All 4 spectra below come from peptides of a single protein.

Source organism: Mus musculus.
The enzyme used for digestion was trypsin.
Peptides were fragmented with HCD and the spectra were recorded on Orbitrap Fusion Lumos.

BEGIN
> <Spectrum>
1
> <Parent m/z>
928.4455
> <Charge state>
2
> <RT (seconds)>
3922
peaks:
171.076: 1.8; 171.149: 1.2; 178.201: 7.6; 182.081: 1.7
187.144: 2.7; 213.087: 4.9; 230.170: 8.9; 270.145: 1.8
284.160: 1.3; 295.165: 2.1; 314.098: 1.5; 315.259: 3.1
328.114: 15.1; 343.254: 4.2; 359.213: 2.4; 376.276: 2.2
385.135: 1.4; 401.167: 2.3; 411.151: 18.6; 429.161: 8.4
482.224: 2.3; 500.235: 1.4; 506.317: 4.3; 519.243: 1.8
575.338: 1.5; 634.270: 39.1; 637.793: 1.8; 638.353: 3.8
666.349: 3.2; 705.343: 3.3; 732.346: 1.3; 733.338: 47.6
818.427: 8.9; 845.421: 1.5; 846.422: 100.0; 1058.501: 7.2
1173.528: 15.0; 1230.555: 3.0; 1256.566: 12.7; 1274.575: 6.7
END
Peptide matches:
1. [+229.1629]-EC[+57.0215]DVLPDDTVSTLY - almost certain
Peaks accounted for:
182.081	y1
295.165	y2
359.213	b1
519.243	b2
634.270	b3
733.338	b4
846.422	b5
1058.501	b7
1173.528	b8
1274.575	b9
1256.566	b9-H2O
705.343	a4
818.427	a5
213.087	internal PD
328.114	internal PDD
429.161	internal PDDT
230.170	intact tag

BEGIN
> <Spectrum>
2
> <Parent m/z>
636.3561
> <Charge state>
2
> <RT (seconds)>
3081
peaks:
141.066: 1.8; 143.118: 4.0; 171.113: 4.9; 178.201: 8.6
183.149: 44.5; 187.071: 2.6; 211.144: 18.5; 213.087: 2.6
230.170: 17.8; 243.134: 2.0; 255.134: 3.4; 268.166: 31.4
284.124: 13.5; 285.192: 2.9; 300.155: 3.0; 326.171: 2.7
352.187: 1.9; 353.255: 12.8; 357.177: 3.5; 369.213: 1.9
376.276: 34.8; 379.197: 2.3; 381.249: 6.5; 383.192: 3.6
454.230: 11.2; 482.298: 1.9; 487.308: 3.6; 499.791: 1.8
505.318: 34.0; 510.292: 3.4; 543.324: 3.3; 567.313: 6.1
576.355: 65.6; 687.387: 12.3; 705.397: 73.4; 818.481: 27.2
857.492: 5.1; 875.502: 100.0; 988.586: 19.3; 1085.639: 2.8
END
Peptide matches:
1. ADPLGLEAEK[+229.1629] - almost certain
Peaks accounted for:
376.276	y1
505.318	y2
576.355	y3
705.397	y4
818.481	y5
875.502	y6
988.586	y7
1085.639	y8
543.324	y8++
187.071	b2
284.124	b3
454.230	b5
567.313	b6
487.308	y2-H2O
687.387	y4-H2O
857.492	y6-H2O
379.197	b4-H2O
143.118	internal LG-CO
171.113	internal LG
183.149	internal PL-CO
211.144	internal PL
213.087	internal DP
243.134	internal LE
268.166	internal PLG
300.155	internal GLE
326.171	internal DPL
381.249	internal PLGL
383.192	internal DPLG
510.292	internal PLGLE
230.170	intact tag

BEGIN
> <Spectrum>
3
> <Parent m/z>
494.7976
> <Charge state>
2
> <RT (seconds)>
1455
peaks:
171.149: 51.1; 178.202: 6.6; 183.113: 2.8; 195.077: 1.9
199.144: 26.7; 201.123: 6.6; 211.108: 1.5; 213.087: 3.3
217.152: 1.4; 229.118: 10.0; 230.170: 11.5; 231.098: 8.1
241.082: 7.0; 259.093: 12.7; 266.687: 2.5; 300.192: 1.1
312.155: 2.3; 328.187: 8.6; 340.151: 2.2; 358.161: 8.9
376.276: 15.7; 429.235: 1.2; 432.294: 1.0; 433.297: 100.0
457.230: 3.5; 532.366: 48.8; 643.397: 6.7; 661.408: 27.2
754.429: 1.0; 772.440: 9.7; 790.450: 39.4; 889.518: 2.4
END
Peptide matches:
1. VVEEVGK[+229.1629] - almost certain
Peaks accounted for:
376.276	y1
433.297	y2
532.366	y3
661.408	y4
790.450	y5
889.518	y6
199.144	b2
328.187	b3
457.230	b4
643.397	y4-H2O
772.440	y5-H2O
171.149	a2
300.192	a3
429.235	a4
201.123	internal VE-CO
211.108	internal VE-H2O
229.118	internal VE
231.098	internal EE-CO
241.082	internal EE-H2O
259.093	internal EE
340.151	internal VEE-H2O
358.161	internal VEE
230.170	intact tag

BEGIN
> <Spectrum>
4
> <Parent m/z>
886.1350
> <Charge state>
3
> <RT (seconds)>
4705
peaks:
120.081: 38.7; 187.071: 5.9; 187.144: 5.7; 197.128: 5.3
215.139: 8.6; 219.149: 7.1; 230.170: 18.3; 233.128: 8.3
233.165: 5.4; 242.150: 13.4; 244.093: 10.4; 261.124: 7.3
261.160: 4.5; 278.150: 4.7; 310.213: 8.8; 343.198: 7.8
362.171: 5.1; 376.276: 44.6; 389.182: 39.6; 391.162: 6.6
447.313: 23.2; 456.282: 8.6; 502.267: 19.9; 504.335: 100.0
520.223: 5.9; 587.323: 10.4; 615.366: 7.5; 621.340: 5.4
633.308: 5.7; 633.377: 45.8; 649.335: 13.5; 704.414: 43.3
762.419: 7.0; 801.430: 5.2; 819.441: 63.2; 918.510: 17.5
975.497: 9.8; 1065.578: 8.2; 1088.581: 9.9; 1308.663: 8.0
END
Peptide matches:
1. LTLQMPYQLFIGGEFVDAEGAK[+229.1629] - almost certain
Peaks accounted for:
376.276	y1
447.313	y2
504.335	y3
633.377	y4
704.414	y5
819.441	y6
918.510	y7
1065.578	y8
1308.663	y11
215.139	b2
456.282	b4
587.323	b5
975.497	b8
1088.581	b9
615.366	y4-H2O
801.430	y6-H2O
197.128	b2-H2O
310.213	b3-H2O
187.144	a2
187.071	internal GE
233.128	internal PY-CO
233.165	internal LF-CO
242.150	internal LQ
244.093	internal GGE
261.124	internal PY
261.160	internal LF
343.198	internal TLQ
362.171	internal FVD
389.182	internal PYQ
391.162	internal GGEF
502.267	internal PYQL
520.223	internal QMPY
649.335	internal PYQLF
762.419	internal PYQLFI
120.081	imm(F)
230.170	intact tag

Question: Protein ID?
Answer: Cytosolic 10-formyltetrahydrofolate dehydrogenase (Aldh1l1, Q8R0Y6).

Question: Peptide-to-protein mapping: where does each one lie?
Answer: ADPLGLEAEK (39-48), ECDVLPDDTVSTLY (151-164), LTLQMPYQLFIGGEFVDAEGAK (416-437), VVEEVGK (727-733).

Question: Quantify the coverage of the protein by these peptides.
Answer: 6% coverage, from 53 of 902 residues.